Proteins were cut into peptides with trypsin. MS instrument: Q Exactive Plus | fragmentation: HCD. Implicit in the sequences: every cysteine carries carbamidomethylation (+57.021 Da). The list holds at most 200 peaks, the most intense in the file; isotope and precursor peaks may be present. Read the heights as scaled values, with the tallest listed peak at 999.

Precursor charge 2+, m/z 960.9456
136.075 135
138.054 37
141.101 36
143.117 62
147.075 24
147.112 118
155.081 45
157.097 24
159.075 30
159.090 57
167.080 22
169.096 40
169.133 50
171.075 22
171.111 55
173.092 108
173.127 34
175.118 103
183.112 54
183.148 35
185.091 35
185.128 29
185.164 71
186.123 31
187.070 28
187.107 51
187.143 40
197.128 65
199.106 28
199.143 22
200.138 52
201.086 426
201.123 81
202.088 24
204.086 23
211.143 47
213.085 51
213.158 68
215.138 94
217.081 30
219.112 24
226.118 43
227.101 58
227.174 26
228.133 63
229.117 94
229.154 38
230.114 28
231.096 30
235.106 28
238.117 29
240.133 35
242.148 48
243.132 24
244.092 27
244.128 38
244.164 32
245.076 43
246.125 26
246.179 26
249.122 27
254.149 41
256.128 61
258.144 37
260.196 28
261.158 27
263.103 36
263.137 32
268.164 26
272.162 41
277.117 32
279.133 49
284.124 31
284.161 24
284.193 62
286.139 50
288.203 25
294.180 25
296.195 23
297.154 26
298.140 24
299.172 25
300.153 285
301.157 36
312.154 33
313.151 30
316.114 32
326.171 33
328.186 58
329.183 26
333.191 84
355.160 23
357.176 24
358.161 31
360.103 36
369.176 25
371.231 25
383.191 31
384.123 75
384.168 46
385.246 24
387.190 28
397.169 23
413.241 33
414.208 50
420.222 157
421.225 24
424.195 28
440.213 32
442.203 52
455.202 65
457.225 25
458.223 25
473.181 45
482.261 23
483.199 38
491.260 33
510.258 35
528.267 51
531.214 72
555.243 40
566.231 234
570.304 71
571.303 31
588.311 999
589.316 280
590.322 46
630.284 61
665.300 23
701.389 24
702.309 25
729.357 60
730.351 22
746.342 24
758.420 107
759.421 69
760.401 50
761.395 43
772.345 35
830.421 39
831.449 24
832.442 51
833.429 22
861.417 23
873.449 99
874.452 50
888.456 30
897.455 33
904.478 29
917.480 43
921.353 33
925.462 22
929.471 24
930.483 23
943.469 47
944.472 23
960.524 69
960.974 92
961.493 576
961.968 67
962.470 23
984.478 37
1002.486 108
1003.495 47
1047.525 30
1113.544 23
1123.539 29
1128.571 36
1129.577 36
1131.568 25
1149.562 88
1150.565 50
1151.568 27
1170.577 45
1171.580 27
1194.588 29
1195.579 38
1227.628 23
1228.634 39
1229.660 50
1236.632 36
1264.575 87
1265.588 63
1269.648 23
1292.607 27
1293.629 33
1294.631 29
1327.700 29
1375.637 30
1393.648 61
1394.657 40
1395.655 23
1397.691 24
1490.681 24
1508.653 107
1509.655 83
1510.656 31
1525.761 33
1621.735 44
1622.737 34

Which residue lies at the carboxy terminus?
Lysine (K)

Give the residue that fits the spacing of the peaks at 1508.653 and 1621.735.
Gap 113.082: leucine or isoleucine (L/I), residue mass 113.084.

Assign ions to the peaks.
- 147.112: y1 +K
- 333.191: y2 +W
- 420.222: y3 +S
- 491.260: y4 +A
- 588.311: y5 +P
- 701.389: y6 +I
- 758.420: y7 +G
- 873.449: y8 +N[Deamidated]
- 1002.486: y9 +E
- 1149.562: y10 +F
- 1264.575: y11 +D
- 1393.648: y12 +E
- 1508.653: y13 +N[Deamidated]
- 1621.735: y14 +L
- 201.086: b2 +AE
- 300.153: b3 +V
- 413.241: b4 +L
- 528.267: b5 +N[Deamidated]
- 772.345: b7 +ED
- 570.304: y5-H2O
- 984.478: y9-H2O
- 1375.637: y12-H2O
- 510.258: b5-H2O
- 173.092: a2
- 272.162: a3
- 385.246: a4
- 141.101: int PA-CO
- 143.117: int GI-CO
- 159.075: int AS
- 169.096: int PA
- 171.111: int GI
- 183.148: int IP-CO
- 185.164: int VL-CO
- 201.123: int EV-CO
- 211.143: int IP
- 213.158: int VL
- 217.081: int N[Deamidated]E-CO
- 229.117: int EV
- 235.106: int DF-CO
- 238.117: int PAS-H2O
- 245.076: int N[Deamidated]E
- 249.122: int FE-CO
- 256.128: int PAS
- 263.103: int DF
- 268.164: int GIP
- 277.117: int FE
- 286.139: int N[Deamidated]GI
- 328.186: int VLN[Deamidated]
- 358.161: int LN[Deamidated]E
- 360.103: int N[Deamidated]ED
- 383.191: int N[Deamidated]GIP
- 457.225: int EVLN[Deamidated]
- 159.090: Imm-W
- 202.088: b2 13C
- 301.157: b3 13C
- 421.225: y3 13C
- 571.303: y5-H2O 13C
- 589.316: y5 13C
- 590.322: y5 13C2
- 759.421: y7 13C
- 874.452: y8 13C
- 1003.495: y9 13C
- 1150.565: y10 13C
- 1151.568: y10 13C2
- 1265.588: y11 13C
- 1394.657: y12 13C
- 1395.655: y12 13C2
- 1509.655: y13 13C
- 1510.656: y13 13C2
- 1622.737: y14 13C

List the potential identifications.
1) AEVLN[Deamidated]EDFEN[Deamidated]GIPASWK [99%]

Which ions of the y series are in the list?
y1, y2, y3, y4, y5, y6, y7, y8, y9, y10, y11, y12, y13 and y14.

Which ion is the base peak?
For m/z 588.311, the assignment is y5: the last 5 residues (PASWK), charge 1+.

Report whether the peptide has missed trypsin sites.
Count: 0.

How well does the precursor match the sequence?
Calc. m/z 960.9467, error -1.2 ppm.